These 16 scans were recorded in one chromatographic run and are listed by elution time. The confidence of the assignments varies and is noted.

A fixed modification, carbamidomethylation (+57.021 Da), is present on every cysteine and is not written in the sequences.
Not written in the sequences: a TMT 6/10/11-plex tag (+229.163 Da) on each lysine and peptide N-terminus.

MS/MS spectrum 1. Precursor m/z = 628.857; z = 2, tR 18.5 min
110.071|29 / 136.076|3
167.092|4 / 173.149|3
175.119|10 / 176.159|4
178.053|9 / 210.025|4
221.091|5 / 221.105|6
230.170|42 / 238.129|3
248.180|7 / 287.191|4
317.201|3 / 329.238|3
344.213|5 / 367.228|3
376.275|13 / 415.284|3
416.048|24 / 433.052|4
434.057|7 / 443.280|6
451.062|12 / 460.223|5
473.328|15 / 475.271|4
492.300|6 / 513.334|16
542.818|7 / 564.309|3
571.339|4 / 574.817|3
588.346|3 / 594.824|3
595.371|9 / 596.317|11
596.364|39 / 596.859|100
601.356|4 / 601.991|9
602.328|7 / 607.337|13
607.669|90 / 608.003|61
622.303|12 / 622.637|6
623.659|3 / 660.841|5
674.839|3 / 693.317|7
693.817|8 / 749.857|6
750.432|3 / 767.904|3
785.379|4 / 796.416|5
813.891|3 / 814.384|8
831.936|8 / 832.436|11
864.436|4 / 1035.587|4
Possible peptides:
#1 NVAYGM(ox)K (high, 85%)
Calculated monoisotopic mass: 1255.7000 Da | Intensity explained: 24% | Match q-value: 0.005
Annotation:
  376.275 y1+
  344.213 b1+
  443.280 b2+
  750.432 y5-CH4SO+
  415.284 a2+
  596.859 precursor-CH4SO++
  136.076 imm. Y
  230.170 tag ion

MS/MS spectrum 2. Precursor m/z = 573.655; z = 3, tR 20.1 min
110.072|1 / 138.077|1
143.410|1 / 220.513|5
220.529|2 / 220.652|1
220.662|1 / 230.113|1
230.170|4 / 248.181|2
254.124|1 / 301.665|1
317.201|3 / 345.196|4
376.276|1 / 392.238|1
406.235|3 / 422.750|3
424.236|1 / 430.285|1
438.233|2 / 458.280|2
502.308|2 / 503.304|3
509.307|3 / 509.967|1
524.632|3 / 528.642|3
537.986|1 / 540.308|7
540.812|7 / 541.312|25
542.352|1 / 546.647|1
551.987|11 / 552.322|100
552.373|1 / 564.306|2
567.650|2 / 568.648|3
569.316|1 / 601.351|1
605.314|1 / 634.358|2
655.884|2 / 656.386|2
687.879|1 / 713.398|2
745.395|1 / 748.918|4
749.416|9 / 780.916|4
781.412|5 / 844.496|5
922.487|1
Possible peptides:
#1 DLM(ox)NRPLKEE (high, 90%)
Calculated monoisotopic mass: 1717.9439 Da | Intensity explained: 61% | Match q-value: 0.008
Annotation:
  634.358 y3+
  844.496 y5+
  422.750 y5++
  687.879 y9++
  345.196 b1+
  458.280 b2+
  605.314 b3+
  438.233 b5++
  655.884 y9-CH4SO++
  541.312 b3-CH4SO+
  317.201 a1+
  430.285 a2+
  552.322 precursor-CH4SO+++
  567.650 precursor-H2O+++
  230.170 tag ion
  656.386 y9-CH4SO++ 13C

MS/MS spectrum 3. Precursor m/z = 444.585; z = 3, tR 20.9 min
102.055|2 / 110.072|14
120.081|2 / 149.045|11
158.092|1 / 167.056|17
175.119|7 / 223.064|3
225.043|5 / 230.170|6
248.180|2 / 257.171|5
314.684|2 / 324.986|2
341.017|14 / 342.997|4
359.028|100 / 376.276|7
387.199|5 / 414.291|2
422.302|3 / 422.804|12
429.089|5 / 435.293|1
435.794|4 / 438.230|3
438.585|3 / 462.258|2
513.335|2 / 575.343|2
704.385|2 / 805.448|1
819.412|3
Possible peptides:
#1 MTLEDHK (very high, 99%)
Calculated monoisotopic mass: 1330.7321 Da | Intensity explained: 19% | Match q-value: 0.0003
Annotation:
  376.276 y1+
  513.335 y2+
  257.171 y2++
  314.684 y3++
  462.258 b2+
  575.343 b3+
  704.385 b4+
  819.412 b5+
  438.585 precursor-H2O+++
  102.055 imm. E
  110.072 imm. H
  230.170 tag ion

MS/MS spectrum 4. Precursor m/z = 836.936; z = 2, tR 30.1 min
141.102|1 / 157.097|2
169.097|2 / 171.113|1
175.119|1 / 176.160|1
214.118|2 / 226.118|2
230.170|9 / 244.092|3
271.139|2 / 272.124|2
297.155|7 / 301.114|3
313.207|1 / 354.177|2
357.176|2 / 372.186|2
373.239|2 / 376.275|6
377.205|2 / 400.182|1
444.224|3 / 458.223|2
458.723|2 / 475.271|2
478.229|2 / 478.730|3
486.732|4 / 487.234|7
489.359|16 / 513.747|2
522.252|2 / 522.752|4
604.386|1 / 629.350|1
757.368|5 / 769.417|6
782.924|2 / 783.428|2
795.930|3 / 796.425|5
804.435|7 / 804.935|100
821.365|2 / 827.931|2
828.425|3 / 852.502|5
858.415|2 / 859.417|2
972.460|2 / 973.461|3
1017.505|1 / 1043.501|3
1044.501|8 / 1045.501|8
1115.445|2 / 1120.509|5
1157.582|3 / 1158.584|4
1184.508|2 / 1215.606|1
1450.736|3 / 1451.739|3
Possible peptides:
#1 M(ox)NTNDFTDLK (high, 90%)
Calculated monoisotopic mass: 1671.8544 Da | Intensity explained: 52% | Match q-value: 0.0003
Annotation:
  376.275 y1+
  489.359 y2+
  604.386 y3+
  852.502 y5+
  377.205 b1+
  821.365 b5+
  1184.508 b8+
  757.368 b5-CH4SO+
  1120.509 b8-CH4SO+
  804.935 precursor-CH4SO++
  827.931 precursor-H2O++
  828.425 precursor-NH3++
  230.170 tag ion

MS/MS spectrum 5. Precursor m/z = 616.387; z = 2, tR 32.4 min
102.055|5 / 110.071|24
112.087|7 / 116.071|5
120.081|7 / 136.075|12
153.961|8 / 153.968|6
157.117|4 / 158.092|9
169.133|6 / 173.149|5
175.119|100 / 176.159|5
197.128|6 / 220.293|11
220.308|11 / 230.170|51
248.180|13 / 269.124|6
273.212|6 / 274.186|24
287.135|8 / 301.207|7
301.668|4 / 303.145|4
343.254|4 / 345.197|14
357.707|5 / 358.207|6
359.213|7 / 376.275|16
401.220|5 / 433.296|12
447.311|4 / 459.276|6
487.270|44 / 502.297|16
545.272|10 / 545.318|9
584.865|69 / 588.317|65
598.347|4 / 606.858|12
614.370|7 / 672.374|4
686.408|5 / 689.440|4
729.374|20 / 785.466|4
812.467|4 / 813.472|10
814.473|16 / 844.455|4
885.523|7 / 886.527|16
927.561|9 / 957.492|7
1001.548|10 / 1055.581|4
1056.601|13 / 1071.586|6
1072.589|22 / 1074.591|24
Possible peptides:
#1 ALEEIAK (low, 40%)
#2 EAIELAK (very low, 25%)
Annotation (top candidate):
  376.275 y1+
  447.311 y2+
  689.440 y4+
  301.207 b1+
  672.374 b4+
  785.466 b5+
  273.212 a1+
  102.055 imm. E
  230.170 tag ion

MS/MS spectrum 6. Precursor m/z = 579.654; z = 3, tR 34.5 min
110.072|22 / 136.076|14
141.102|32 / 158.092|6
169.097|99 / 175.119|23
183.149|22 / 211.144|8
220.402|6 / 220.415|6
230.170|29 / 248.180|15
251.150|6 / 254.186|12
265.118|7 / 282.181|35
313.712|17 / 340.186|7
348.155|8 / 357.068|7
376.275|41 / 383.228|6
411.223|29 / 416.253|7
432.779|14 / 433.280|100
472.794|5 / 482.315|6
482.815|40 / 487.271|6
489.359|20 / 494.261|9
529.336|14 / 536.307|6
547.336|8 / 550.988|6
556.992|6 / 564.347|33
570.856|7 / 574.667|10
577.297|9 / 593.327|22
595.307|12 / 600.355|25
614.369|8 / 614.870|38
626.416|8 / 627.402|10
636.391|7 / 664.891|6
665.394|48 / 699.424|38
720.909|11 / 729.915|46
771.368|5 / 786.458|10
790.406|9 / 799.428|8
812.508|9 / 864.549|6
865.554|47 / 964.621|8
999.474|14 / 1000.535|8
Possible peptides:
#1 GAELVIAGGM(ox)GCK (high, 90%)
Calculated monoisotopic mass: 1735.9367 Da | Intensity explained: 16% | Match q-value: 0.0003
Annotation:
  376.275 y1+
  536.307 y2+
  593.327 y3+
  487.271 b3+
  600.355 b4+
  699.424 b5+
  812.508 b6+
  790.406 y6-CH4SO+
  230.170 tag ion

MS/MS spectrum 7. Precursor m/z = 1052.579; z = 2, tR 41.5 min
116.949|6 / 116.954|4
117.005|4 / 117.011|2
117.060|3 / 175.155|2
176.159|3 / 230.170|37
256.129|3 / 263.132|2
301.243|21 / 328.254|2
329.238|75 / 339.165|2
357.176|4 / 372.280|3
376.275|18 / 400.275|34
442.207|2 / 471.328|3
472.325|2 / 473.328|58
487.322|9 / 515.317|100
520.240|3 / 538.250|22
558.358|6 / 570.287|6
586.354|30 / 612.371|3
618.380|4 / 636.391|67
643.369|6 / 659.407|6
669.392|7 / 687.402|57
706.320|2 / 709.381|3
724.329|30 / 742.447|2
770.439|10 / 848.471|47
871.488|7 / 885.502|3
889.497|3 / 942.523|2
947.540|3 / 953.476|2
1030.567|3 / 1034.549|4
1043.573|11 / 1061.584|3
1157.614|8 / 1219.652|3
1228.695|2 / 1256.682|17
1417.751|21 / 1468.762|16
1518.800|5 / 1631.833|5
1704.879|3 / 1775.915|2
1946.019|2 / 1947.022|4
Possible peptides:
#1 VAWTPTGTNVPDYPK (very high, 99%)
Calculated monoisotopic mass: 2103.1406 Da | Intensity explained: 70% | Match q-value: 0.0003
Annotation:
  376.275 y1+
  473.328 y2+
  636.391 y3+
  848.471 y5+
  947.540 y6+
  1061.584 y7+
  1219.652 y9+
  1417.751 y11+
  709.381 y11++
  1518.800 y12+
  1704.879 y13+
  1775.915 y14+
  329.238 b1+
  400.275 b2+
  586.354 b3+
  687.402 b4+
  885.502 b6+
  942.523 b7+
  1043.573 b8+
  1157.614 b9+
  1256.682 b10+
  1468.762 b12+
  1631.833 b13+
  618.380 y3-H2O+
  669.392 b4-H2O+
  301.243 a1+
  372.280 a2+
  558.358 a3+
  659.407 a4+
  1228.695 a10+
  256.129 int. PTG
  357.176 int. TPTG
  570.287 int. PTGTNV
  230.170 tag ion

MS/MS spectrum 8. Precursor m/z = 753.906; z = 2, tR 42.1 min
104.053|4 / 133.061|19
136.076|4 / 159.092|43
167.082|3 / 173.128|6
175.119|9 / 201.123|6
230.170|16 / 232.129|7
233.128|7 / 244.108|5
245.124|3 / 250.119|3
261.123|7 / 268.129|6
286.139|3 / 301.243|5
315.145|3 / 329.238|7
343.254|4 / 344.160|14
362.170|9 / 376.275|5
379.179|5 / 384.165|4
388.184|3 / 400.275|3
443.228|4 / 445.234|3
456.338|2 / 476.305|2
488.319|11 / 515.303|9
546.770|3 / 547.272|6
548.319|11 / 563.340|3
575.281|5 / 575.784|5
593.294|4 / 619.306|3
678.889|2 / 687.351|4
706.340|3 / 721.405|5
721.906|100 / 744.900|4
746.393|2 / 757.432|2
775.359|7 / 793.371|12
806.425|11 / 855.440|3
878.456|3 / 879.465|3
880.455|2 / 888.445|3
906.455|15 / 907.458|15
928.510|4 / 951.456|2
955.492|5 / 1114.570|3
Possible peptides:
#1 VADLEM(ox)DLISR (high, 90%)
Calculated monoisotopic mass: 1505.7962 Da | Intensity explained: 37% | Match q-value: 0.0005
Annotation:
  175.119 y1+
  488.319 y4+
  329.238 b1+
  400.275 b2+
  515.303 b3+
  757.432 b5+
  245.124 y2-NH3+
  928.510 y8-CH4SO+
  955.492 b7-CH4SO+
  1114.570 b8-H2O+
  301.243 a1+
  721.906 precursor-CH4SO++
  744.900 precursor-H2O++
  104.053 imm. M
  230.170 tag ion
Further peaks fit a co-eluting peptide: VAYAGDLAGMESSNDPYLR (3+, m/z 753.37): y4+ 548.319, b3+ 563.340, b6+ 806.425, y8+ 951.456

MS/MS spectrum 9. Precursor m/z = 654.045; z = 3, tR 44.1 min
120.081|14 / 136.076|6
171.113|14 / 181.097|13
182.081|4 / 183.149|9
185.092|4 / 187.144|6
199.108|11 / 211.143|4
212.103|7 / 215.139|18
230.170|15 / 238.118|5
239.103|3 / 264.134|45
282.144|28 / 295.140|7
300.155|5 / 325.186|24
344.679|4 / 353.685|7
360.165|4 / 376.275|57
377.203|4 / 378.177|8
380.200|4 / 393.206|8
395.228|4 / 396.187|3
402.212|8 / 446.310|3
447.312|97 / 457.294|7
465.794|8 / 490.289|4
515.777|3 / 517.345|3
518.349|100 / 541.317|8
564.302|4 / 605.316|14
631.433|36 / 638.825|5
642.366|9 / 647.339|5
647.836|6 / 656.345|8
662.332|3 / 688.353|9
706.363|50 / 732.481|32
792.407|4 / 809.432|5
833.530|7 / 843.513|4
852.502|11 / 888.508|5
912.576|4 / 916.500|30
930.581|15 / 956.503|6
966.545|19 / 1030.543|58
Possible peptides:
#1 M(ox)LDTPINPTTLAAK (very high, 99%)
Calculated monoisotopic mass: 1959.1116 Da | Intensity explained: 78% | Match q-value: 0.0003
Annotation:
  376.275 y1+
  447.312 y2+
  518.349 y3+
  631.433 y4+
  732.481 y5+
  833.530 y6+
  930.581 y7+
  465.794 y7++
  377.203 b1+
  490.289 b2+
  605.316 b3+
  706.363 b4+
  916.500 b6+
  1030.543 b7+
  912.576 y7-H2O+
  541.317 b3-CH4SO+
  642.366 b4-CH4SO+
  688.353 b4-H2O+
  852.502 b6-CH4SO+
  966.545 b7-CH4SO+
  888.508 a6+
  171.113 int. TP-CO
  181.097 int. TP-H2O
  183.149 int. PI-CO
  187.144 int. TL-CO
  199.108 int. TP
  211.143 int. PI
  212.103 int. NP
  215.139 int. TL
  282.144 int. PTT-H2O
  300.155 int. PTT
  325.186 int. PIN
  230.170 tag ion

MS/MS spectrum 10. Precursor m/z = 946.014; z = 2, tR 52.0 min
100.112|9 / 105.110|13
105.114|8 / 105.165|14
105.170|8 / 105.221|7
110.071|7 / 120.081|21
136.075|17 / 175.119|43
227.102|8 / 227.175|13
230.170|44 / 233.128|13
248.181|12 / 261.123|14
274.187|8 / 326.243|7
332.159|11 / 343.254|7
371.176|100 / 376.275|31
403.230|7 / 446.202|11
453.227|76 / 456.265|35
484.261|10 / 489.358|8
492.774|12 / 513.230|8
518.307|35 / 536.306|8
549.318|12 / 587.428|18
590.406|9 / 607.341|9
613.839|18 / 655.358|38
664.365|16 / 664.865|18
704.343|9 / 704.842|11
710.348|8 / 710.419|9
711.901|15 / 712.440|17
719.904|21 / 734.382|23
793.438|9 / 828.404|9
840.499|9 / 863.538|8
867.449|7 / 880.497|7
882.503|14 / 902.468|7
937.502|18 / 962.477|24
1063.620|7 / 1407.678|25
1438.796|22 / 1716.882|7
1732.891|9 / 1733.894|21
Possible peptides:
#1 KFEAEFLDFMR (very high, 99%)
Calculated monoisotopic mass: 1890.0115 Da | Intensity explained: 27% | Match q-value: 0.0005
Annotation:
  175.119 y1+
  453.227 y3+
  828.404 y6+
  587.428 b1+
  863.538 b3+
  1063.620 b5+
  1438.796 b8+
  719.904 b8++
  793.438 b9++
  937.502 precursor-NH3++
  120.081 imm. F
  230.170 tag ion

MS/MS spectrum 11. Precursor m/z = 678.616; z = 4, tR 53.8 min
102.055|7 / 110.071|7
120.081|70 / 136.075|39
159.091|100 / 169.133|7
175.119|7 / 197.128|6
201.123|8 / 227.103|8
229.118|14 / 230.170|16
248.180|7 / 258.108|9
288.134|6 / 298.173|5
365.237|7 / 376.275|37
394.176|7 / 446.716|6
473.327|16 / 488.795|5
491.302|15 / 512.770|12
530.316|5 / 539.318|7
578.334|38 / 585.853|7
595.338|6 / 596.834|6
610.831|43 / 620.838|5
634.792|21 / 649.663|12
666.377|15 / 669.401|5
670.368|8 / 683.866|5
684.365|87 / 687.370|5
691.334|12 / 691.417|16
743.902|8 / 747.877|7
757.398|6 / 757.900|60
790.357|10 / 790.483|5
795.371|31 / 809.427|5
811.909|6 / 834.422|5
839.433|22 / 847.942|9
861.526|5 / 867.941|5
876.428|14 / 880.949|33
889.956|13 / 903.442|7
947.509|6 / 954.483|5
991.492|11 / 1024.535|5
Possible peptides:
#1 HDLAPDENM(ox)LLQEVAVLSDK (very high, 99%)
Calculated monoisotopic mass: 2710.4253 Da | Intensity explained: 23% | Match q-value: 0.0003
Annotation:
  376.275 y1+
  491.302 y2+
  578.334 y3+
  691.417 y4+
  790.483 y5+
  861.526 y6+
  595.338 b3+
  298.173 b3++
  666.377 b4+
  634.792 b9++
  691.334 b10++
  747.877 b11++
  811.909 b12++
  876.428 b13++
  102.055 imm. E
  110.071 imm. H
  230.170 tag ion

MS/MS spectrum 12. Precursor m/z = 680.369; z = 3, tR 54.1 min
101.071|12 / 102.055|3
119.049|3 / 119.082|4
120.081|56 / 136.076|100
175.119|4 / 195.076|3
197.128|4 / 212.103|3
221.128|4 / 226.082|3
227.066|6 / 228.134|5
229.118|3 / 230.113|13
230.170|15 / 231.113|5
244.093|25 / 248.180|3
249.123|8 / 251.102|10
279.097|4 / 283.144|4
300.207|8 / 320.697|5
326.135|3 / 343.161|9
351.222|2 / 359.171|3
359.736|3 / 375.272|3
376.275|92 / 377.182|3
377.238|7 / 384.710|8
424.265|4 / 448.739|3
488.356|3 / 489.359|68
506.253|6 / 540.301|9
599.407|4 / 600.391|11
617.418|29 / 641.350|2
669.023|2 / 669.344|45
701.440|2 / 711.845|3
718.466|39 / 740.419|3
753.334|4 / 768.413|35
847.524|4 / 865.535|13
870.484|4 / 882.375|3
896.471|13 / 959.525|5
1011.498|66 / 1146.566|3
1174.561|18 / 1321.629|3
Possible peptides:
#1 FYEVQDYFTQLK (very high, 99%)
Calculated monoisotopic mass: 2038.0817 Da | Intensity explained: 89% | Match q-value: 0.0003
Annotation:
  376.275 y1+
  489.359 y2+
  617.418 y3+
  718.466 y4+
  359.736 y4++
  865.535 y5+
  377.238 b1+
  540.301 b2+
  669.344 b3+
  768.413 b4+
  896.471 b5+
  1011.498 b6+
  1174.561 b7+
  1321.629 b8+
  599.407 y3-H2O+
  600.391 y3-NH3+
  701.440 y4-NH3+
  351.222 y4-NH3++
  847.524 y5-H2O+
  424.265 y5-H2O++
  641.350 a3+
  740.419 a4+
  1146.566 a7+
  212.103 int. TQ-H2O
  221.128 int. FT-CO
  228.134 int. VQ
  229.118 int. EV
  230.113 int. TQ
  231.113 int. FT-H2O
  244.093 int. QD
  249.123 int. FT
  251.102 int. DY-CO
  279.097 int. DY
  343.161 int. VQD
  359.171 int. FTQ-H2O
  377.182 int. FTQ
  101.071 imm. Q
  102.055 imm. E
  120.081 imm. F
  136.076 imm. Y
  230.170 tag ion

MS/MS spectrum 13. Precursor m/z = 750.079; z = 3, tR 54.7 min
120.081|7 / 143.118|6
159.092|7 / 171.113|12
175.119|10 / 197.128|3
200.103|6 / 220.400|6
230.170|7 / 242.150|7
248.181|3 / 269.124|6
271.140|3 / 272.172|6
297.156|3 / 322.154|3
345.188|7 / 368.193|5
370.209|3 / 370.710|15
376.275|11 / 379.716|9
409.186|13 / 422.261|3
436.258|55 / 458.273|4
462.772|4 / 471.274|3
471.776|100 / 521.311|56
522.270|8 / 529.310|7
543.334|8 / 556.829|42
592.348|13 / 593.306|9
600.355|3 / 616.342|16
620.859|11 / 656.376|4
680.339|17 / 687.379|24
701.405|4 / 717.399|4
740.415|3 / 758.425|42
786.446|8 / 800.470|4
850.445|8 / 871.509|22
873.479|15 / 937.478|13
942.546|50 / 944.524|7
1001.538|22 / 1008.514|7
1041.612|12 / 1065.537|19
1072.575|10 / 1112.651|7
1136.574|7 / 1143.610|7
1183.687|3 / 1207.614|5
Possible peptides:
#1 EALGTGLAVAAGASVASALSM(ox)R (very high, 99%)
Calculated monoisotopic mass: 2247.2096 Da | Intensity explained: 51% | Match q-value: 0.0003
Annotation:
  175.119 y1+
  322.154 y2+
  409.186 y3+
  522.270 y4+
  593.306 y5+
  297.156 y5++
  680.339 y6+
  850.445 y8+
  937.478 y9+
  1008.514 y10+
  1065.537 y11+
  1136.574 y12+
  1207.614 y13+
  543.334 b3+
  600.355 b4+
  701.405 b5+
  758.425 b6+
  871.509 b7+
  942.546 b8+
  1041.612 b9+
  1112.651 b10+
  1183.687 b11+
  345.188 y3-CH4SO+
  458.273 y4-CH4SO+
  529.310 y5-CH4SO+
  616.342 y6-CH4SO+
  687.379 y7-CH4SO+
  786.446 y8-CH4SO+
  873.479 y9-CH4SO+
  1001.538 y11-CH4SO+
  1072.575 y12-CH4SO+
  1143.610 y13-CH4SO+
  740.415 b6-H2O+
  200.103 int. AAG
  242.150 int. ALG
  271.140 int. AAGA
  230.170 tag ion

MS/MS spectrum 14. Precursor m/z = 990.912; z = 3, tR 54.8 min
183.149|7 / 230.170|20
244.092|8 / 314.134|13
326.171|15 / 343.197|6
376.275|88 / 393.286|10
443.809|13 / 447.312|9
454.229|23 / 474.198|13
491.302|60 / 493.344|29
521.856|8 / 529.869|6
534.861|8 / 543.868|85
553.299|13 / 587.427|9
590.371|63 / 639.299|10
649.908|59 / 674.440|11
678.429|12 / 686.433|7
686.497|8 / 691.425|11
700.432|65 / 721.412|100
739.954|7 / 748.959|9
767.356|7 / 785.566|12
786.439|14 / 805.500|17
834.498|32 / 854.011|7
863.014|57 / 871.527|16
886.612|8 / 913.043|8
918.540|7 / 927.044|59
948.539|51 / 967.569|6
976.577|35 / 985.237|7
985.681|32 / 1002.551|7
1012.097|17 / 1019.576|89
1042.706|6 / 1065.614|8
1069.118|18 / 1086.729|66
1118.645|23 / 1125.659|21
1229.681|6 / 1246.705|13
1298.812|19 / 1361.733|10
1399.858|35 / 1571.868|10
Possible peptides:
#1 KVVTVTPDTPLDQVANLMVDK (very high, 99%)
Calculated monoisotopic mass: 2969.7080 Da | Intensity explained: 91% | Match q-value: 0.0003
Annotation:
  376.275 y1+
  491.302 y2+
  590.371 y3+
  721.412 y4+
  834.498 y5+
  948.539 y6+
  1019.576 y7+
  1118.645 y8+
  1246.705 y9+
  1361.733 y10+
  1571.868 y12+
  786.439 y12++
  587.427 b1+
  686.497 b2+
  785.566 b3+
  393.286 b3++
  886.612 b4+
  443.809 b4++
  985.681 b5+
  493.344 b5++
  1086.729 b6+
  543.868 b6++
  1298.812 b8+
  649.908 b8++
  1399.858 b9+
  700.432 b9++
  748.959 b10++
  805.500 b11++
  863.014 b12++
  927.044 b13++
  976.577 b14++
  1012.097 b15++
  1069.118 b16++
  1125.659 b17++
  1002.551 y7-NH3+
  1229.681 y9-NH3+
  534.861 b6-H2O++
  691.425 b9-H2O++
  739.954 b10-H2O++
  854.011 b12-H2O++
  967.569 b14-H2O++
  985.237 precursor-NH3+++
  244.092 int. DQ
  314.134 int. TPD
  326.171 int. PLD
  454.229 int. PLDQ
  553.299 int. PLDQV
  639.299 int. PDTPLD
  230.170 tag ion

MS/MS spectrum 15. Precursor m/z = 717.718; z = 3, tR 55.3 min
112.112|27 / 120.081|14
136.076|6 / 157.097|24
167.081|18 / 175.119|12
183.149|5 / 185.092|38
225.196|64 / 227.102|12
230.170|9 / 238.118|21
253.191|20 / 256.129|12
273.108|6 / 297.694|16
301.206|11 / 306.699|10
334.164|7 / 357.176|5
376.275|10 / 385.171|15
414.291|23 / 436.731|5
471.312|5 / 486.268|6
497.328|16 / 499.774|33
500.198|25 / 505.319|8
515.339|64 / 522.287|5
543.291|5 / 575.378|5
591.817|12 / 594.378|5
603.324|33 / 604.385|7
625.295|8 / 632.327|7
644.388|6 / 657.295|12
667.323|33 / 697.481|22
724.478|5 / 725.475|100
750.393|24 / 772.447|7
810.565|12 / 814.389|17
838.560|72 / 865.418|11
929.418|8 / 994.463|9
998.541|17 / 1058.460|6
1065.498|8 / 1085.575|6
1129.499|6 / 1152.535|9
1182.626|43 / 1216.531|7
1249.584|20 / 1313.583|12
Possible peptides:
#1 AITPILPSAEDFPFTM(ox)R (very high, 99%)
Calculated monoisotopic mass: 2150.1285 Da | Intensity explained: 60% | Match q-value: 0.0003
Annotation:
  175.119 y1+
  667.323 y5+
  334.164 y5++
  814.389 y6+
  929.418 y7+
  1058.460 y8+
  1129.499 y9+
  1216.531 y10+
  1313.583 y11+
  657.295 y11++
  301.206 b1+
  414.291 b2+
  515.339 b3+
  725.475 b5+
  838.560 b6+
  603.324 y5-CH4SO+
  750.393 y6-CH4SO+
  865.418 y7-CH4SO+
  994.463 y8-CH4SO+
  1065.498 y9-CH4SO+
  1152.535 y10-CH4SO+
  1249.584 y11-CH4SO+
  625.295 y11-CH4SO++
  497.328 b3-H2O+
  594.378 b4-H2O+
  697.481 a5+
  810.565 a6+
  238.118 int. PSA-H2O
  256.129 int. PSA
  385.171 int. PSAE
  500.198 int. PSAED
  120.081 imm. F
  230.170 tag ion

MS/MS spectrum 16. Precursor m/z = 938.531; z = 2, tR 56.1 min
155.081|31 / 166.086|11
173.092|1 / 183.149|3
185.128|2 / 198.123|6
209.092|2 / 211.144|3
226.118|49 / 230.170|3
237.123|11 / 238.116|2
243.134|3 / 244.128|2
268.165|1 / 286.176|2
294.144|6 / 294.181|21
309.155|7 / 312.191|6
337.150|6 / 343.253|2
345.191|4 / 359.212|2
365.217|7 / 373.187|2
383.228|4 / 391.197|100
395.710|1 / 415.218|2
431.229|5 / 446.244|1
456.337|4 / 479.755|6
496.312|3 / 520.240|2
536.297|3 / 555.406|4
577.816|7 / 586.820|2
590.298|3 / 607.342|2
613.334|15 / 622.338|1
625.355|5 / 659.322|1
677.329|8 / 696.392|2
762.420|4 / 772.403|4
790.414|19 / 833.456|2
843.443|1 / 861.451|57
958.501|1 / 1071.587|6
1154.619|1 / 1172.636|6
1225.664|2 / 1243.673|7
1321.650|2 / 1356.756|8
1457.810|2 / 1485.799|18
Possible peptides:
#1 IIVPFAPGGAVDFTSR (low, 60%)
Annotation:
  1321.650 y13+
  343.253 b1+
  456.337 b2+
  555.406 b3+
  345.191 y3-H2O+
  230.170 tag ion

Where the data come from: The sample is from Oceanidesulfovibrio marinus. Experimental condition: run type: fraction series; strain: CS1; material: cells. The proteins were cleaved with trypsin. Instrument: Q Exactive Plus, HCD.